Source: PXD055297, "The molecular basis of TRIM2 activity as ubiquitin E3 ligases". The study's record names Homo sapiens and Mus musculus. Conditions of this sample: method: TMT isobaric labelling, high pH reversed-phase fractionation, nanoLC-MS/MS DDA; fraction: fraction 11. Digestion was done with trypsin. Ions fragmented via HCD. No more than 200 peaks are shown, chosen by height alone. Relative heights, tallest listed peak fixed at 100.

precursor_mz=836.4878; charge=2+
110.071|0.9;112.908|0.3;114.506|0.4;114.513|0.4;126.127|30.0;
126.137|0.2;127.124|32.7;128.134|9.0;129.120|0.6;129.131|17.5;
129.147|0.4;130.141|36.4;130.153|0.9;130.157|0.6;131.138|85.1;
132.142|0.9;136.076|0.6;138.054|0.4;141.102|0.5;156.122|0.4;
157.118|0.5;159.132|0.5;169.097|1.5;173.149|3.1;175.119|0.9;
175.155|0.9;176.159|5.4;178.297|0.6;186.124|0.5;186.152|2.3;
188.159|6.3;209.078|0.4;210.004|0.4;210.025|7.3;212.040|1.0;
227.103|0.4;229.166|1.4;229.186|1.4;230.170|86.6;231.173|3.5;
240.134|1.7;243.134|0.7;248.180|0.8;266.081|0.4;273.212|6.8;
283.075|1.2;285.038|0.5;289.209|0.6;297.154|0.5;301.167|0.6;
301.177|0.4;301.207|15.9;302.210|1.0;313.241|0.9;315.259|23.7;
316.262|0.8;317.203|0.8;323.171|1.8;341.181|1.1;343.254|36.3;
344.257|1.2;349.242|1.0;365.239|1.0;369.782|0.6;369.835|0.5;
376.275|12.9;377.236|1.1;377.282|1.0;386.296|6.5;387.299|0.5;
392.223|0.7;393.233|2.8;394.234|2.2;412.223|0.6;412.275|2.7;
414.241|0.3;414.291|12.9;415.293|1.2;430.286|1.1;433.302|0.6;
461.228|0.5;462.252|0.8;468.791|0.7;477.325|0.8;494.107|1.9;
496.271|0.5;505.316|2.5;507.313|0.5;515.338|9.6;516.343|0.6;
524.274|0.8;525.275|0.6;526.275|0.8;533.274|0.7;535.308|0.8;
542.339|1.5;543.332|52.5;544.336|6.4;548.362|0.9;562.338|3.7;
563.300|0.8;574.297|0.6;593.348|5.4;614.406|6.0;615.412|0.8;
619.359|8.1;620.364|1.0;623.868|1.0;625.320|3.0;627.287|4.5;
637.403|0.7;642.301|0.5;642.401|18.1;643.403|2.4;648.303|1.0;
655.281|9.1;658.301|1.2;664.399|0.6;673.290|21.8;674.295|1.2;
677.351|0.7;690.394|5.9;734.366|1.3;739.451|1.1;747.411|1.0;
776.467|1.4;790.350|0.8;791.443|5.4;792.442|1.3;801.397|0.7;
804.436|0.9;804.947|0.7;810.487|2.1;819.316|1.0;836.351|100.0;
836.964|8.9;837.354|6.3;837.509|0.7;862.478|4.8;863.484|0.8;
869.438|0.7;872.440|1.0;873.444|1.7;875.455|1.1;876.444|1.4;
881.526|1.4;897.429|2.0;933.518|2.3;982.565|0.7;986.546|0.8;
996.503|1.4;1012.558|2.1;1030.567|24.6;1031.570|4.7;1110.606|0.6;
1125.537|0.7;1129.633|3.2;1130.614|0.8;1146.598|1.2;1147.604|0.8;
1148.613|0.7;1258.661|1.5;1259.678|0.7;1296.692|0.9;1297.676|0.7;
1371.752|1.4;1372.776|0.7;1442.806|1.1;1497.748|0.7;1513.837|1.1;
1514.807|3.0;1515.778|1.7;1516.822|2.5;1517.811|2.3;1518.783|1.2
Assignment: [TMT6plex]-ALEVPAATAGGEK[TMT6plex]
Assignment confidence: confident
Mods: a TMT 6/10/11-plex tag on the N-terminus and a TMT 6/10/11-plex tag on K13 | Precursor mass error: +0.1 ppm | Backbone bonds with an ion: 12 of 12 | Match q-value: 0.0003 | Precursor neutral mass: 1670.961 Da
Identified fragments:
reporter 126.127
reporter 126.137
reporter 127.124
reporter 128.134
reporter 129.131
reporter 130.141
reporter 131.138
reporter isotope 132.142
internal-PA-CO 141.102
internal-PA 169.097
intact tag 230.170
intact tag isotope 231.173
internal-PAA 240.134
internal-LE 243.134
a1 273.212
b1 301.207
b1 isotope 302.210
internal-PAAT 341.181
y1 376.275
y1 isotope 377.282
a2 386.296
a2 isotope 387.299
b2 414.291
b2 isotope 415.293
y2 505.316
a3 515.338
a3 isotope 516.343
b3 543.332
b3 isotope 544.336
y3 562.338
a4 614.406
a4 isotope 615.412
y4 619.359
y4 isotope 620.364
b4 642.401
b4 isotope 643.403
y5 690.394
b5 739.451
y6 791.443
y6 isotope 792.442
b6 810.487
y7 862.478
y7 isotope 863.484
b7 881.526
y8 933.518
b8 982.565
y9-H2O 1012.558
y9 1030.567
y9 isotope 1031.570
y10 1129.633
b12 1296.692
y12 1371.752